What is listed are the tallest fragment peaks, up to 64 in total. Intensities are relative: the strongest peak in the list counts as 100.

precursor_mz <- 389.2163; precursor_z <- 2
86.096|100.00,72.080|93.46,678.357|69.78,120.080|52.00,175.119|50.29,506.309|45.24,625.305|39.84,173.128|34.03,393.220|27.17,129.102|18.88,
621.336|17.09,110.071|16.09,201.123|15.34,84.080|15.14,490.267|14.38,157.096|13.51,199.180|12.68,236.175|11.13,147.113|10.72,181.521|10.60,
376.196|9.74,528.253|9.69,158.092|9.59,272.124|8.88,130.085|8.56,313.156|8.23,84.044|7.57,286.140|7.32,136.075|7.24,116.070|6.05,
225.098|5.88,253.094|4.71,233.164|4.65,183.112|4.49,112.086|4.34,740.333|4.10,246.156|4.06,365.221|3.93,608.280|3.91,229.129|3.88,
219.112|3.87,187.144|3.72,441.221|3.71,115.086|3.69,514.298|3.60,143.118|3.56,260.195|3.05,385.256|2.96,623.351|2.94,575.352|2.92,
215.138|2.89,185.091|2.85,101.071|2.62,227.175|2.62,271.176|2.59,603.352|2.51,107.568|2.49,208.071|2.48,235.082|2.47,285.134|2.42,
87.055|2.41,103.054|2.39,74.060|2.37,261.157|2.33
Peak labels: 175.119 [y1], 246.156 [y2], 393.220 [y3], 506.309 [y4], 621.336 [y5], 678.357 [y6], 157.096 [b2], 272.124 [b3], 158.092 [y1-NH3], 229.129 [y2-NH3], 376.196 [y3-NH3], 129.102 [a2], 219.112 [FA internal], 233.164 [IF-CO internal], 261.157 [IF internal], 286.140 [GDI internal], 72.080 [imm. V], 86.096 [imm. L/I], 112.086 [imm. R-NH3], 120.080 [imm. F]
Plausible peptides:
#1 VGDIFAR (prob. 0.99)
Modified residues: none
Elemental formula: C35H56N10O10
Calculated mass: 776.4181 Da
Mass error: -0.1 ppm
Matched intensity: 63%
Cleavages seen: 6 of 6
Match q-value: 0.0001
Protein match: DnaJ domain-containing protein (TGME49_203380, S8GNH8)
Organism: Toxoplasma gondii
Precursor neutral mass: 776.418 Da
Stretches of unproven order: none

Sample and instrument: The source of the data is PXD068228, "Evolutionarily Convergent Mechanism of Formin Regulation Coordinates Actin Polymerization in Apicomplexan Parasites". The material is from Toxoplasma gondii ME49. Experimental condition: strain: ME49; extract: in-gel tryptic digest. The sample was digested using trypsin. Spectra from Orbitrap Eclipse.